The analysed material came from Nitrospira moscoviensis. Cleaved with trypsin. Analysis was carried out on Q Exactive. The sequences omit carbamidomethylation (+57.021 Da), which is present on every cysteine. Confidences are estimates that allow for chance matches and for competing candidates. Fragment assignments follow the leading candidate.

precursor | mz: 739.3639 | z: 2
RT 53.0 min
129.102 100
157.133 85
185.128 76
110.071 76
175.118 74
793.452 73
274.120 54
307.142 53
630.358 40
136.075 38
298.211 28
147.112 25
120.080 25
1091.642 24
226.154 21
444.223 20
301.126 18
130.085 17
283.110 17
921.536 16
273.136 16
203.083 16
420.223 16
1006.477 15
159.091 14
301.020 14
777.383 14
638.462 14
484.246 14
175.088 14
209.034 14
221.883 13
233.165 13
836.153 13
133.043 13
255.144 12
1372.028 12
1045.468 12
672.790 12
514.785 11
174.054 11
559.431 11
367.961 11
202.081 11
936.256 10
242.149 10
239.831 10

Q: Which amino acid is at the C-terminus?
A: K = lysine.

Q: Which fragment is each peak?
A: {"y1": 147.112, "y2": 307.142, "y3": 420.223, "y5": 630.358, "b2": 185.128, "b3": 298.211, "y1-H2O": 129.102, "y1-NH3": 130.085, "y9-CH4SO": 1045.468, "a2": 157.133, "internal LAG": 242.149, "immonium C(cam)": 133.043}

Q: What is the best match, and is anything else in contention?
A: AILAGCDM[+15.9949]PLICK, 0.99
Probable second peptide in the scan: MAALGIKPVLPPDR/2 at m/z 739.43, with y1 175.118, b2 203.083, b3 274.120, b5 444.223, y4 484.246, y7 793.452